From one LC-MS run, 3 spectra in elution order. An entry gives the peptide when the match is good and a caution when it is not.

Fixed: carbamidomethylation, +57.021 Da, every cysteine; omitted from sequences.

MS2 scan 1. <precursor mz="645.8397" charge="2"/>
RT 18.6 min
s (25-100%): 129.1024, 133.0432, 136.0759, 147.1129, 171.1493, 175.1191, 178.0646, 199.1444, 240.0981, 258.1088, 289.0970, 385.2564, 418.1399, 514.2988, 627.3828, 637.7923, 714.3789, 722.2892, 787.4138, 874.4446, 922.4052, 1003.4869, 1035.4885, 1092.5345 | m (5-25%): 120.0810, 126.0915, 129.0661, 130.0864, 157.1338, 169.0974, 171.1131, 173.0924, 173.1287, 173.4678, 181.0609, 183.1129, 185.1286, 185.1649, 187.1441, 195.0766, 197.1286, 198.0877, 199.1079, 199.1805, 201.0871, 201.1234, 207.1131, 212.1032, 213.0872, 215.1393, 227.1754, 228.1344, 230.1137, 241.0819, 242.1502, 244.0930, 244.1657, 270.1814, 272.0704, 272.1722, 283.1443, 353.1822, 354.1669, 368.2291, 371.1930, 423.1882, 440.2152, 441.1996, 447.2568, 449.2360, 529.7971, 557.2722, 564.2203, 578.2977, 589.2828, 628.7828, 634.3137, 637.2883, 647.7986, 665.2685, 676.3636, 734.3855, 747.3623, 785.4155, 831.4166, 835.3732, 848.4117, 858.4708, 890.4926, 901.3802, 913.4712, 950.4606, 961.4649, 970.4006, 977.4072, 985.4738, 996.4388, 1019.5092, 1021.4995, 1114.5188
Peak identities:
147.11  y1 +K
447.26  y4 +AQT
578.30  y5 +M
734.39  y7 +GV
950.46  y9 +TD
1021.50  y10 +A
1092.53  y11 +A
199.14  b2 +VV
270.18  b3 +A
129.10  y1-18
130.09  y1-17
1003.49  y10-18
171.15  a2
Suggested sequence: VVAATDGVMAQTK, 99%
Share of listed intensity explained: 17%

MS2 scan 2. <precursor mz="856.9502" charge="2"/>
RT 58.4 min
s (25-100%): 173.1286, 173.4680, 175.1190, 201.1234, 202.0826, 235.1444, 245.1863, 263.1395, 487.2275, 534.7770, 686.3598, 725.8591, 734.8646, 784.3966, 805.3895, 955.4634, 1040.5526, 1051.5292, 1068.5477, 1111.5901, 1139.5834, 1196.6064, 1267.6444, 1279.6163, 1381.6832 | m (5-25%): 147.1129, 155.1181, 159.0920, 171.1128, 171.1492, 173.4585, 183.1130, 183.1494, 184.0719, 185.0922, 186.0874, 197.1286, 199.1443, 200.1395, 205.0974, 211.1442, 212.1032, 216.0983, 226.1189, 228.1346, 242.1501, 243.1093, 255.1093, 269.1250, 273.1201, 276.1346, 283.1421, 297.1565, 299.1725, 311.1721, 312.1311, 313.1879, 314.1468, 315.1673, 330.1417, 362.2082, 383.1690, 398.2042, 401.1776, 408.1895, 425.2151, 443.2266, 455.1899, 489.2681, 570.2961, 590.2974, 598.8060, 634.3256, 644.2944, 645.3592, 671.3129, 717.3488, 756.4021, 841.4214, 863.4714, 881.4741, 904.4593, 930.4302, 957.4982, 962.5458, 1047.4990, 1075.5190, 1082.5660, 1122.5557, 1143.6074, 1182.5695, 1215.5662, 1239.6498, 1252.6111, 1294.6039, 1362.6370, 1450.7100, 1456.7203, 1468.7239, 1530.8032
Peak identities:
245.19  y2 +LL
645.36  y7
216.10  b2 +TN
487.23  b4 +DR
671.31  b6 +PS
784.40  b7 +I
841.42  b8 +G
955.46  b9 +N
1068.55  b10 +L
534.78  b10(2+)
1139.58  b11 +A
570.30  b11(2+)
1196.61  b12 +G
598.81  b12(2+)
1267.64  b13 +A
634.33  b13(2+)
1381.68  b14 +N
1468.72  b15 +S
734.86  b15(2+)
1051.53  b10-17
1122.56  b11-17
590.30  b12-17(2+)
1450.71  b15-18
725.86  b15-18(2+)
756.40  a7
1040.55  a10
1111.59  a11
1239.65  a13
242.15  int(LAG)
243.11  int(GAN)
255.11  int(ANS-18)
273.12  int(ANS)
297.16  int(NSL-18)
299.17  int(NLA)
313.19  int(LAGA)
314.15  int(AGAN)
315.17  int(NSL)
330.14  int(GANS)
Suggested sequence: TNDRPSIGNLAGANSLL, 99%
Share of listed intensity explained: 46%

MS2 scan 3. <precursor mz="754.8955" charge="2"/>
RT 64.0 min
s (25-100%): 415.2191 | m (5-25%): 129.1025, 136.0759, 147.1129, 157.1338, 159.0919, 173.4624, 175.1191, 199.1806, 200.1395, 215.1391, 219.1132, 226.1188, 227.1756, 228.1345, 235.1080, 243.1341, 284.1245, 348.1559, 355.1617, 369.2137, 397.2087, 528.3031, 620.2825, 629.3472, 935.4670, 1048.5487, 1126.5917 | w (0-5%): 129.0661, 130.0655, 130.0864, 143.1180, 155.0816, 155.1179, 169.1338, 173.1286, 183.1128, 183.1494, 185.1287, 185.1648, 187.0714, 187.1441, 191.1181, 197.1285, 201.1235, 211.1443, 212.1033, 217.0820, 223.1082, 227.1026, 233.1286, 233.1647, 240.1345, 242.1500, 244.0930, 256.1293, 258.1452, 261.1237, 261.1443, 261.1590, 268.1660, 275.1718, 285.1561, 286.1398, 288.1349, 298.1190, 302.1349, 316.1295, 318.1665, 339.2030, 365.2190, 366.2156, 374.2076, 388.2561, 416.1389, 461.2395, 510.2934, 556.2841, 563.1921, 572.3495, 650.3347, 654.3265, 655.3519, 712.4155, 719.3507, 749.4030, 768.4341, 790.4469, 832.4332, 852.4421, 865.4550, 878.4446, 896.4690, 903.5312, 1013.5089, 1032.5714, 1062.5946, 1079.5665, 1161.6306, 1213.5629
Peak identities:
147.11  y1 +K
650.33  y6
749.40  y7 +V
878.44  y8 +E
935.47  y9 +G
1048.55  y10 +L
1161.63  y11 +L
219.11  b2 +FA
348.16  b3 +E
461.24  b4 +L
129.10  y1-18
130.09  y1-17
318.17  y3-17
191.12  a2
Suggested sequence: FAELLGEVVTN(+0.98)STK, 75%

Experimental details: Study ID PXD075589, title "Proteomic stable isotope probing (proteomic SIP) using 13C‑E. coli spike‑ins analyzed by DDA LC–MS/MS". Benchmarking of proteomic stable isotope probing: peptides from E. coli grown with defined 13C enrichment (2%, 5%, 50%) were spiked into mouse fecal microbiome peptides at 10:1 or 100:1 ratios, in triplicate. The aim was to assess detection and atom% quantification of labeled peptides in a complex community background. Experimental condition: organism: mouse gut microbiome with Escherichia coli spike-in; material: feces peptides spiked with E. coli peptides; treatment: 13C-labeled E. coli peptide spike-in; dose: 2 atom% 13C. Cleaved with trypsin. The spectra come from Orbitrap Fusion, and fragmentation was by HCD.